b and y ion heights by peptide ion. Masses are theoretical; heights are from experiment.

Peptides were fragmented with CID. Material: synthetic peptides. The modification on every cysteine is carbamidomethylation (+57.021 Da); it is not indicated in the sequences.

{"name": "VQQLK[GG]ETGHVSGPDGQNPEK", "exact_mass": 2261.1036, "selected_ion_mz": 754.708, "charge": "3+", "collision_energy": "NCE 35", "mass": [228.134, 276.155, 356.193, 373.208, 442.709, 469.277, 471.256, 487.251, 499.767, 514.736, 564.270, 568.296, 615.310, 617.831, 632.799, 661.347, 672.331, 689.857, 711.415, 711.834, 738.384, 776.355, 787.358, 795.897, 824.408, 840.457, 884.411, 888.437, 897.424, 941.505, 945.459, 953.966, 993.985, 998.527, 1017.996, 1028.464, 1058.506, 1082.025, 1127.533, 1135.585, 1234.654, 1264.592, 1321.613, 1378.707, 1422.661, 1551.703], "height": [18, 1, 19, 15, 13, 14, 9, 10, 1, 3, 7, 25, 4, 30, 18, 100, 54, 50, 18, 63, 7, 40, 9, 23, 4, 10, 52, 9, 60, 70, 36, 78, 5, 3, 93, 88, 11, 4, 19, 6, 2, 1, 5, 4, 2, 1], "assignment": ["b2", "y2", "b3", "y3", "y8 2+", "b4", "b7 2+", "y4", "b8 2+", "y10 2+", "y11 2+", "b9 2+", "y5", "b10 2+", "y12 2+", "b11 2+", "y6", "b12 2+", "b5", "y14 2+", "b13 2+", "y15 2+", "y7", "b14 2+", "b15 2+", "b6", "y8", "b16 2+", "y16 2+", "b7", "b17 2+", "y17 2+", "b18 2+", "b8", "y18 2+", "y10", "b19 2+", "y19 2+", "y11", "b9", "b10", "y12", "y13", "b12", "y14", "y15"]}

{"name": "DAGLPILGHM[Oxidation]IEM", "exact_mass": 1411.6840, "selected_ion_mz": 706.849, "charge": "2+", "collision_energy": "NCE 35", "mass": [244.093, 279.101, 357.177, 454.230, 480.238, 511.260, 528.764, 539.220, 567.314, 567.802, 585.307, 613.817, 632.324, 649.336, 676.279, 680.398, 733.301, 737.419, 846.385, 874.478, 959.469, 1021.514, 1056.522, 1134.598, 1169.606, 1263.640], "height": [15, 4, 20, 6, 1, 4, 26, 5, 12, 6, 7, 8, 57, 6, 12, 18, 18, 2, 12, 2, 3, 2, 100, 29, 2, 6], "assignment": ["b3", "y2", "b4", "b5", "y8 2+", "b10 2+", "y9 2+", "y4", "b6", "b11 2+", "y10 2+", "y11 2+", "b12 2+", "y12 2+", "y5", "b7", "y6", "b8", "y7", "b9", "y8", "b10", "y9", "b11", "y10", "b12"]}

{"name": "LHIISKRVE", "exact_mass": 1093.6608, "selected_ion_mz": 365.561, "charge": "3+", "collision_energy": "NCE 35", "mass": [148.060, 251.150, 266.166, 282.679, 309.682, 346.726, 366.224, 403.230, 422.766, 474.311, 477.318, 491.296, 531.325, 618.357, 731.441], "height": [2, 41, 3, 2, 6, 7, 2, 4, 100, 3, 3, 74, 4, 10, 5], "assignment": ["y1", "b2", "y4 2+", "b5 2+", "y5 2+", "b6 2+", "y6 2+", "y3", "y7 2+", "b8 2+", "b4", "y8 2+", "y4", "y5", "y6"]}

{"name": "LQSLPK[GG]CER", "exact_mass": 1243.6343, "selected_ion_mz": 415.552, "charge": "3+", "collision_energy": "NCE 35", "mass": [175.119, 232.600, 242.150, 304.162, 329.182, 353.669, 391.232, 402.195, 442.266, 458.737, 464.192, 502.253, 566.282, 803.383], "height": [2, 3, 22, 3, 3, 3, 6, 100, 5, 6, 11, 73, 15, 5], "assignment": ["y1", "y3 2+", "b2", "y2", "b3", "y4 2+", "b6 2+", "y5 2+", "b4", "y6 2+", "y3", "y7 2+", "y8 2+", "y5"]}

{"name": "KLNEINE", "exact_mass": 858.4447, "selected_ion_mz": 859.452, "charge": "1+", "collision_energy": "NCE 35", "mass": [262.103, 356.229, 375.187, 485.272, 504.230, 598.356, 618.273, 712.399, 731.357], "height": [2, 9, 4, 18, 2, 100, 6, 43, 10], "assignment": ["y2", "b3", "y3", "b4", "y4", "b5", "y5", "b6", "y6"]}

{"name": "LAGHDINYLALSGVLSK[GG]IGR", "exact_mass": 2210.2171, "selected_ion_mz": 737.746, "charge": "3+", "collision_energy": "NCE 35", "mass": [232.140, 294.185, 337.701, 345.224, 379.209, 394.243, 442.717, 443.777, 472.288, 494.236, 499.259, 515.804, 534.777, 572.346, 587.362, 591.319, 607.320, 634.835, 663.346, 664.406, 674.394, 712.880, 721.363, 745.938, 769.422, 787.478, 802.960, 812.938, 859.502, 884.426, 886.547, 917.015, 934.007, 943.568, 985.545, 990.549, 997.510, 1014.055, 1019.060, 1030.600, 1049.574, 1068.547, 1143.684, 1181.631, 1214.722, 1268.663, 1325.685, 1327.806, 1424.753, 1537.837], "height": [11, 1, 2, 27, 2, 6, 5, 8, 7, 4, 8, 27, 33, 20, 41, 24, 16, 13, 17, 7, 100, 24, 10, 2, 11, 66, 1, 6, 5, 16, 19, 6, 12, 43, 7, 30, 18, 7, 11, 30, 4, 28, 8, 15, 6, 7, 4, 2, 6, 3], "assignment": ["y2", "y4 2+", "y5 2+", "y3", "b4", "y6 2+", "b8 2+", "y7 2+", "y8 2+", "b5", "b9 2+", "y9 2+", "b10 2+", "y10 2+", "y4", "b11 2+", "b6", "b12 2+", "b13 2+", "y12 2+", "y5", "b14 2+", "b7", "y13 2+", "b15 2+", "y6", "y14 2+", "b16 2+", "y15 2+", "b8", "y7", "y16 2+", "b17 2+", "y8", "y17 2+", "b18 2+", "b9", "y18 2+", "b19 2+", "y9", "y19 2+", "b10", "y10", "b11", "y11", "b12", "b13", "y12", "b14", "b15"]}

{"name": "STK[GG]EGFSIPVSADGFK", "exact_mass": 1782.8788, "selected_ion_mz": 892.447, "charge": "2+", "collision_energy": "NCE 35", "mass": [351.203, 431.225, 466.230, 537.267, 560.267, 617.289, 624.299, 723.367, 745.860, 764.357, 798.407, 820.420, 851.389, 933.504, 964.473, 1020.536, 1160.595, 1167.604, 1224.626, 1247.627, 1318.664, 1353.668, 1433.691, 1637.781], "height": [5, 4, 2, 2, 5, 2, 11, 2, 5, 9, 16, 100, 5, 12, 36, 25, 6, 7, 25, 1, 2, 11, 4, 1], "assignment": ["y3", "b3", "y4", "y5", "b4", "b5", "y6", "y7", "b14 2+", "b6", "y14 2+", "y8", "b7", "y9", "b8", "y10", "b10", "y11", "y12", "b11", "b12", "y13", "b13", "b15"]}

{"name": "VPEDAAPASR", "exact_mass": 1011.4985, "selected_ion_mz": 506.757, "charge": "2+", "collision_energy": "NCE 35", "mass": [175.119, 197.128, 326.171, 430.241, 441.198, 457.222, 501.278, 572.315, 583.272, 687.342, 816.385, 913.437], "height": [1, 2, 2, 21, 4, 100, 4, 9, 4, 13, 14, 3], "assignment": ["y1", "b2", "b3", "y4", "b4", "y9 2+", "y5", "y6", "b6", "y7", "y8", "y9"]}

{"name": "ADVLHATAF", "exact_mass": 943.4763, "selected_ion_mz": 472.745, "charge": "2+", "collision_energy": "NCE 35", "mass": [166.086, 187.071, 237.123, 268.645, 286.140, 304.164, 338.171, 354.687, 379.713, 390.206, 399.224, 409.208, 437.227, 536.283, 546.267, 607.320, 659.351, 708.367, 758.420, 779.405, 873.446], "height": [68, 26, 25, 3, 6, 2, 2, 5, 12, 40, 32, 12, 25, 6, 8, 6, 15, 38, 17, 100, 2], "assignment": ["y1", "b2", "y2", "b5 2+", "b3", "b6 2+", "y3", "b7 2+", "y7 2+", "b8 2+", "b4", "y4", "y8 2+", "b5", "y5", "b6", "y6", "b7", "y7", "b8", "y8"]}

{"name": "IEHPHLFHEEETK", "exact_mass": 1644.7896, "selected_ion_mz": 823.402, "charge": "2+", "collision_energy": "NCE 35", "mass": [248.160, 377.203, 380.193, 506.246, 570.783, 585.283, 614.305, 633.809, 635.288, 699.826, 702.339, 727.389, 750.349, 766.860, 772.347, 874.457, 919.416, 1011.516, 1032.500, 1140.558, 1169.559, 1266.611, 1269.601, 1398.644, 1403.670], "height": [4, 3, 33, 8, 1, 6, 7, 30, 12, 14, 46, 15, 18, 5, 18, 13, 23, 9, 19, 12, 29, 100, 9, 15, 2], "assignment": ["y2", "y3", "b3", "y4", "b9 2+", "y9 2+", "b5", "y10 2+", "y5", "b11 2+", "y11 2+", "b6", "b12 2+", "y12 2+", "y6", "b7", "y7", "b8", "y8", "b9", "y9", "y10", "b10", "b11", "y11"]}

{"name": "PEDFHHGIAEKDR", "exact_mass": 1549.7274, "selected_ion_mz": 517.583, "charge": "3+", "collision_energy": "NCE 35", "mass": [175.119, 209.624, 227.103, 290.146, 309.664, 342.130, 366.206, 382.162, 394.717, 410.672, 418.241, 463.246, 467.214, 489.198, 502.733, 531.776, 547.283, 567.254, 605.310, 618.321, 626.257, 631.302, 662.823, 688.815, 727.345, 731.405, 763.316, 788.426, 820.337, 925.485, 933.421, 1133.501], "height": [20, 1, 20, 5, 5, 18, 2, 24, 16, 32, 17, 59, 25, 16, 20, 12, 16, 13, 32, 54, 39, 8, 100, 45, 95, 16, 9, 48, 3, 10, 2, 2], "assignment": ["y1", "y3 2+", "b2", "y2", "y5 2+", "b3", "y6 2+", "b6 2+", "y7 2+", "b7 2+", "y3", "y8 2+", "b8 2+", "b4", "b9 2+", "y9 2+", "y4", "b10 2+", "y10 2+", "y5", "b5", "b11 2+", "y11 2+", "b12 2+", "y12 2+", "y6", "b6", "y7", "b7", "y8", "b8", "b10"]}

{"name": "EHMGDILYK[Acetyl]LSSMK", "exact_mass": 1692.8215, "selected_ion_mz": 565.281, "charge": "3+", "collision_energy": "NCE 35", "mass": [267.109, 278.153, 283.154, 342.145, 365.185, 368.207, 398.687, 449.739, 452.217, 480.218, 506.281, 570.198, 621.813, 648.847, 665.329, 683.282, 708.845, 714.367, 735.407, 774.365, 782.897, 796.366, 898.470, 959.429, 1011.554, 1129.535], "height": [2, 14, 3, 4, 91, 10, 41, 96, 83, 32, 18, 1, 93, 2, 100, 46, 9, 4, 47, 47, 2, 47, 61, 7, 2, 5], "assignment": ["b2", "y2", "y5 2+", "b6 2+", "y3", "y6 2+", "b7 2+", "y7 2+", "y4", "b8 2+", "y8 2+", "b5", "b10 2+", "y11 2+", "b11 2+", "b6", "b12 2+", "y12 2+", "y6", "b13 2+", "y13 2+", "b7", "y7", "b8", "y8", "b9"]}

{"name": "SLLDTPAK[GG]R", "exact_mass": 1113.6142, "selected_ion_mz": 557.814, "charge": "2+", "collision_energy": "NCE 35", "mass": [175.119, 201.123, 293.177, 314.207, 343.701, 401.214, 417.257, 429.234, 457.756, 470.759, 488.294, 514.298, 530.282, 585.347, 627.335, 686.394, 698.372, 801.421, 914.505, 940.510], "height": [4, 17, 3, 10, 10, 2, 7, 24, 72, 1, 4, 6, 51, 100, 2, 42, 2, 51, 18, 4], "assignment": ["y1", "b2", "y4 2+", "b3", "y5 2+", "y6 2+", "y2", "b4", "y7 2+", "b8 2+", "y3", "y8 2+", "b5", "y4", "b6", "y5", "b7", "y6", "y7", "b8"]}